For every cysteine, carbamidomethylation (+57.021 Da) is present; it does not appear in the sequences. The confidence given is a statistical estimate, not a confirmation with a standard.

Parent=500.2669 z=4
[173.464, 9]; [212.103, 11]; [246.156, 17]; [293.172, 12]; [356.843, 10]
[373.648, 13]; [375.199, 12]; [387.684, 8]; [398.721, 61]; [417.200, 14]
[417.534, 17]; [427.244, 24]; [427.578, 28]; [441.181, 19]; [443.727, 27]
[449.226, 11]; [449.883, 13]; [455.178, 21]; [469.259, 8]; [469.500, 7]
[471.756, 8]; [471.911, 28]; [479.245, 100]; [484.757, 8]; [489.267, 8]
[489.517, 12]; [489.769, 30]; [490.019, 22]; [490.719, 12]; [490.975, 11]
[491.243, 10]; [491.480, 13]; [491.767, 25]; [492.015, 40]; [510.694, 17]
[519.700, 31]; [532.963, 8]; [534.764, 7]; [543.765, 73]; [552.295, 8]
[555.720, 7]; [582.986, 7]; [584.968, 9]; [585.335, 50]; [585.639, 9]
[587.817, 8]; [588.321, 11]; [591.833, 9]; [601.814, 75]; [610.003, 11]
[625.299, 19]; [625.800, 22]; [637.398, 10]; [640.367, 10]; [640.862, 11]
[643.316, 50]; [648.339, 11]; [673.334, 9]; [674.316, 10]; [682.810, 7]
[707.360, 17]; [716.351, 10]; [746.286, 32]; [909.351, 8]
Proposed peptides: not identified
Observed mass: 1997.038 Da

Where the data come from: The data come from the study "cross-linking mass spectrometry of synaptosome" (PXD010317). The sample analysed here came from Mus musculus. Synaptosomes/microsomes isolated by sucrose-gradient centrifugation, cross-linked with 1 mM DSSO, reduced, alkylated, Lys-C/trypsin digested, SCX fractionated; C18 reversed-phase LC on Orbitrap with CID-MS2-MS3-ETD-MS2 acquisition. The sample: run type: fraction series; strain: C57BL/6; material: cerebellum; extract: synaptosome fraction; treatment: DSSO cross-linking; fraction: SCX fraction 19. Protease for the digest: trypsin. Fragment spectra were generated by CID and measured on LTQ Orbitrap Elite.